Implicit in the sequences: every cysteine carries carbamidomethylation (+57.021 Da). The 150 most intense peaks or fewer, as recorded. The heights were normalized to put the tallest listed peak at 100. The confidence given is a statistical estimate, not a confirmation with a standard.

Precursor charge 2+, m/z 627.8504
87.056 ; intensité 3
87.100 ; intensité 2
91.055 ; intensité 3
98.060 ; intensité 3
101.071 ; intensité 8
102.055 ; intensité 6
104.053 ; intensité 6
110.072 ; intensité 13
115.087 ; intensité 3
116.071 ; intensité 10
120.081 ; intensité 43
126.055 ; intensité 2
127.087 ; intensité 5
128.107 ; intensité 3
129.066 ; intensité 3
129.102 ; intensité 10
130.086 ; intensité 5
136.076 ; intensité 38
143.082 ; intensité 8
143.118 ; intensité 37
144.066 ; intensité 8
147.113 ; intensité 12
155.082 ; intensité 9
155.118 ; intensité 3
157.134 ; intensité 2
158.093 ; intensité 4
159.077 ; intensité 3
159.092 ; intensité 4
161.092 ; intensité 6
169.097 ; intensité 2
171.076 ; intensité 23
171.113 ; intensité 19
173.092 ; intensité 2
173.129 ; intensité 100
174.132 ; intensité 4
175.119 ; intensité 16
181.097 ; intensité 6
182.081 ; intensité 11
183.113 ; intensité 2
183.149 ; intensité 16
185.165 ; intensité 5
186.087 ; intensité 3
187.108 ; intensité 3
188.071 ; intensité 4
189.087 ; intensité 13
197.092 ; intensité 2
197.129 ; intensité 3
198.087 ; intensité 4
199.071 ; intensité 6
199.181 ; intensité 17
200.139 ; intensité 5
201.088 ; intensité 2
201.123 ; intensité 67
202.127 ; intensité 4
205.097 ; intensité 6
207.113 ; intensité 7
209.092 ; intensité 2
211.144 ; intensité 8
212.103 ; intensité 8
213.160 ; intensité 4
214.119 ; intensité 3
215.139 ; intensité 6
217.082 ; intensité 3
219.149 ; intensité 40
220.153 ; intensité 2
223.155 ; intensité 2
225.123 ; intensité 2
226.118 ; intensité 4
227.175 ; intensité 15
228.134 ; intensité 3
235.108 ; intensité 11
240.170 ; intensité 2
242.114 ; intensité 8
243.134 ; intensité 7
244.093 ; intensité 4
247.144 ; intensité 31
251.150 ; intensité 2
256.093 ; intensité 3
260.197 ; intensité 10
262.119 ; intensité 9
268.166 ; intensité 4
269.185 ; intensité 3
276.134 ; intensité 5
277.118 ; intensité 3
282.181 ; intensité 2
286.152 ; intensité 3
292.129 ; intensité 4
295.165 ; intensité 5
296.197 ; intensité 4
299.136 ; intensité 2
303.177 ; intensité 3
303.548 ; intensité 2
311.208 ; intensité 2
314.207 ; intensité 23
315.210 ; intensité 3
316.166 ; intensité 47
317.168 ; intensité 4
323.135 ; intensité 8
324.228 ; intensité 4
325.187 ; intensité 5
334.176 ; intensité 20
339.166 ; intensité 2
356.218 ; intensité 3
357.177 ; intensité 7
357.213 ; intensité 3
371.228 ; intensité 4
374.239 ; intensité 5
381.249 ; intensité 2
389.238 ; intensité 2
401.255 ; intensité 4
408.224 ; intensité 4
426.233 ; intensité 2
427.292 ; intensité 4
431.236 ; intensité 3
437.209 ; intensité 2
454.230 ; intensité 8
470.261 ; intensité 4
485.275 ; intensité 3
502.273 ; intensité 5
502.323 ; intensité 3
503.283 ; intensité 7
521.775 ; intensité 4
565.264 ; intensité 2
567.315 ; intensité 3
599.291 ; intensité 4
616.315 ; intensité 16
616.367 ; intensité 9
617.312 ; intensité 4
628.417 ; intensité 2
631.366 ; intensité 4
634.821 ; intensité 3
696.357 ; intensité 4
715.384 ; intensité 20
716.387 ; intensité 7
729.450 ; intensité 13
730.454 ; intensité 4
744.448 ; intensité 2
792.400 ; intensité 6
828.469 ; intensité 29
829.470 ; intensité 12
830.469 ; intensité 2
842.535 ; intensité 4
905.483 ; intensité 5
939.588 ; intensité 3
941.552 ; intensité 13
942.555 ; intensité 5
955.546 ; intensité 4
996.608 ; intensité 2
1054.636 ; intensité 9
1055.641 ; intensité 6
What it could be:
1. AVEPNLEIEIK (prob. 90%)
Modifications: none
Molecular formula: C56H95N13O19
Monoisotopic mass: 1253.6867 Da
Share of listed intensity explained: 10%
Bond coverage: 8 of 10
Precursor neutral mass: 1253.686 Da
Residues whose order the peaks leave open: A1-V2, P4-N5
Fragment assignments: 143.12 a2, 171.11 b2, 147.11 y1, 260.20 y2, 129.10 y1-H2O, 102.06 imm E, 130.09 y1-NH3, 955.55 y8, 371.23 y3-H2O, 631.37 y5, 502.32 y4, 87.06 imm N, 389.24 y3, 744.45 y6
Probable co-eluting peptide: TVLILVNAQQR, charge 2, m/z 627.88; its peaks: 175.12 y1, 201.12 b2, 303.18 y2, 314.21 b3, 427.29 b4, 431.24 y3, 502.27 y4, 616.32 y5, 715.38 y6, 828.47 y7, 941.55 y8, 1054.64 y9

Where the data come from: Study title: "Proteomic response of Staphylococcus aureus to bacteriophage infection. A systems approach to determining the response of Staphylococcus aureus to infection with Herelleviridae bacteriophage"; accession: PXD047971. Sample species: Staphylococcus aureus. The sample: strain: SA191REV (sequence type 239); material: cells; medium: LB. Protein digestion was performed with trypsin. MS used: Q Exactive HF.